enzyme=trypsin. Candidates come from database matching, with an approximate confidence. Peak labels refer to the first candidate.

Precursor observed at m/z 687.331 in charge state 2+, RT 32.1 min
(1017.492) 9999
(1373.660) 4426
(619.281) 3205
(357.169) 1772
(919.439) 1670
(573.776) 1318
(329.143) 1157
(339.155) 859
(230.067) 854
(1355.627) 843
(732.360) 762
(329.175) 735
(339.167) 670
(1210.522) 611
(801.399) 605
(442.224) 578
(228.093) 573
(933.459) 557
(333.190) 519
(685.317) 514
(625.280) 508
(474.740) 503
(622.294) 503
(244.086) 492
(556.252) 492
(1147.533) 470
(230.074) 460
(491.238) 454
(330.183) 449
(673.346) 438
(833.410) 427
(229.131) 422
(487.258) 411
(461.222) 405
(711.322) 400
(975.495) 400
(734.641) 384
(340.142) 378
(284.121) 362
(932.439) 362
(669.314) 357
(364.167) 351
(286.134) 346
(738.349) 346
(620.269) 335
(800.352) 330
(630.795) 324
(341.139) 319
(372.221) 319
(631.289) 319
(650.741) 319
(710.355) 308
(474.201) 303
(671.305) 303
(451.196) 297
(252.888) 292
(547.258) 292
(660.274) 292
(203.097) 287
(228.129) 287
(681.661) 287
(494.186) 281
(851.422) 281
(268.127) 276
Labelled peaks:
333.19 y2
619.28 y5
732.36 y6
833.41 y7
1017.49 y9
573.78 y10^2
630.80 y11^2
357.17 b3
339.17 b3-H2O
625.28 b6-NH3
1210.52 b11-NH3
329.18 a3
1373.66 parent
Matches:
- INEPSTLGDNWK - 99%
Monoisotopic mass: 1372.6623 Da
Share of listed intensity explained: 52%
Backbone bonds with an ion: 7 of 11
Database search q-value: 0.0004
Measured neutral mass: 1372.647 Da
Stretches of unproven order: P4-S5, G8-N10, W11-K12